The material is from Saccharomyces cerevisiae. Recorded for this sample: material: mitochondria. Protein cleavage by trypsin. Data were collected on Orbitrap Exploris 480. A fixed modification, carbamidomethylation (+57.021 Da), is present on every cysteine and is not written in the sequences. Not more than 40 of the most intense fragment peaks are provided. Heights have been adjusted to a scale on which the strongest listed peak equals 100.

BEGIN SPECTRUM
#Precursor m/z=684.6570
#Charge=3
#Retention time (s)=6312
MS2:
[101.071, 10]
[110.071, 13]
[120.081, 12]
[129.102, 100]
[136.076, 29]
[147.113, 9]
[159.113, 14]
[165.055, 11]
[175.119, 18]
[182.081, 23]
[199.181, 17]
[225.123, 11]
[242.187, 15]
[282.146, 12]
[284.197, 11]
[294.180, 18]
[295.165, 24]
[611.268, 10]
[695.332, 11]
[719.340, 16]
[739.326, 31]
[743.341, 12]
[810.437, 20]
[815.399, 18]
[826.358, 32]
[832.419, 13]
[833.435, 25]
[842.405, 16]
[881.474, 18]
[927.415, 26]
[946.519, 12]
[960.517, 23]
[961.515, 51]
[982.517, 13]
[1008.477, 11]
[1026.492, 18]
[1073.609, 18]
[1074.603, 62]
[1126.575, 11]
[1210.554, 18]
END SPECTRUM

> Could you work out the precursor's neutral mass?
Result 2050.949 Da; calc: (m/z − 1.00728) × 3.

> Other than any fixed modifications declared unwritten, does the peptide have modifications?
No, nothing to report.

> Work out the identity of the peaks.
- 129.10: y1-H2O
- 826.36: y8
- 739.33: y7
- 927.42: y9
- 1026.49: b9
- 294.18: y2
- 1210.55: y12
- 842.41: b7
- 159.11: a2
- 110.07: imm(H)
- 120.08: imm(F)
- 1008.48: b9-H2O
- 695.33: b6
- 611.27: y5
- 147.11: y1

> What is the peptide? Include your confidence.
  VSEELHFPSVTSGASDDFK (prob. 0.99)

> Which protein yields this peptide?
Mitochondrial inner membrane m-AAA protease component YTA12 (YTA12, P40341), residues 673 to 691.

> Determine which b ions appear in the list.
b6, b7 and b9.